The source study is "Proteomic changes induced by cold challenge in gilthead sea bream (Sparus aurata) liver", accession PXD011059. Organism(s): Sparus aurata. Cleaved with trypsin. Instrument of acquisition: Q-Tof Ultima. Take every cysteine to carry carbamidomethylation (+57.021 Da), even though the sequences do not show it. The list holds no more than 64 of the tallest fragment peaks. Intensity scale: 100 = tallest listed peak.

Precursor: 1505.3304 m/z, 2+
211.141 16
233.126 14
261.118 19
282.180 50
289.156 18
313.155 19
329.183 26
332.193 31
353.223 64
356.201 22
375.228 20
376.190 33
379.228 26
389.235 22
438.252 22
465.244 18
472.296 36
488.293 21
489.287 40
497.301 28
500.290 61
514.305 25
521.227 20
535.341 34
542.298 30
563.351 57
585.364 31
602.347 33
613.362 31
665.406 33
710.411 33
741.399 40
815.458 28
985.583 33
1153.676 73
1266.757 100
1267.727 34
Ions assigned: y3+ +GGR 289.16 | y4+ +S 376.19 | y5+ +I 489.29 | y6+ +I 602.35 | y8+ +VN 815.46 | y10+ +GL 985.58 | y12+ +PA 1153.68 | y13+ +L 1266.76 | b2+ +YP 261.12 | b5+ +LPA 542.30 | b3-H2O+ 356.20 | a2+ 233.13 | a5+ 514.31 | internal-LPA 282.18 | internal-LQS 329.18 | internal-LAF 332.19 | internal-PLPA 379.23 | internal-PALAF 500.29 | internal-PLPALA 563.35 | internal-PALAFI 613.36
Likeliest peptide: YPLPALAFIQVLQSSDLPAGLVNIISGGR
Match confidence: good
Mods: none | Elemental formula: C139H225N35O39 | Intensity explained: 60% | Cleavages seen: 10 of 28 | Taxon: Sparus aurata | Stretches of unproven order: Y1-P2, L3-A5, L6-D16, P18-A19, G20-L21, V22-N23, G27-R29